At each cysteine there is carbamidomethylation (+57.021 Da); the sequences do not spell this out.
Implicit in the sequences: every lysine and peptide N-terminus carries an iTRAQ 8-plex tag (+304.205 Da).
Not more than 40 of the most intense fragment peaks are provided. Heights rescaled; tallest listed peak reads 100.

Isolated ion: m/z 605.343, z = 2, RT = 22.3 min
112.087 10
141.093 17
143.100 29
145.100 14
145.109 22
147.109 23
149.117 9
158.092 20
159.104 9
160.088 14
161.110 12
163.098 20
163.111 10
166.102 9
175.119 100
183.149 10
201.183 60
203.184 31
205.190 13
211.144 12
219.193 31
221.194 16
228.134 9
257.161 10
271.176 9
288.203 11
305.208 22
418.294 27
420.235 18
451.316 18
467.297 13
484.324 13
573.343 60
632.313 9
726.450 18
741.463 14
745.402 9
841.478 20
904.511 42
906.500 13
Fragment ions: y1 (175.12); prec-CH4SO²⁺ (573.34); y1-NH3 (158.09); b1 (420.24); y6-CH4SO (726.45); y2 (288.20); imm(R-NH3) (112.09); b4-CH4SO (745.40); y2-NH3 (271.18)
Hits:
  DM[Oxidation]EIILR (98%)
Modified residues: oxidation on M2
Theoretical neutral mass: 1208.6742 Da
Explained intensity: 31%
Bonds covered: 3 of 6
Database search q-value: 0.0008
From protein: Phycocyanin beta subunit (cpcB1, B0JHB5)
Location: 85-91
Protein's organism: Microcystis aeruginosa

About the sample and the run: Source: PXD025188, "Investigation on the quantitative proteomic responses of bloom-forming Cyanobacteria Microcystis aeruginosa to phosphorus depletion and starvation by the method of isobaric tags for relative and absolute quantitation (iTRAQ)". Organism of origin: Microcystis aeruginosa. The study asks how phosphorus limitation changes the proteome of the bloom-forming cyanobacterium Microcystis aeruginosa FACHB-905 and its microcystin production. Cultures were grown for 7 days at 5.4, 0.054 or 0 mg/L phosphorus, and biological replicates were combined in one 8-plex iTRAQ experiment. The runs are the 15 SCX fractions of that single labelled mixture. Proteolysis was carried out with trypsin. MS instrument: Q Exactive HF | fragmentation: HCD.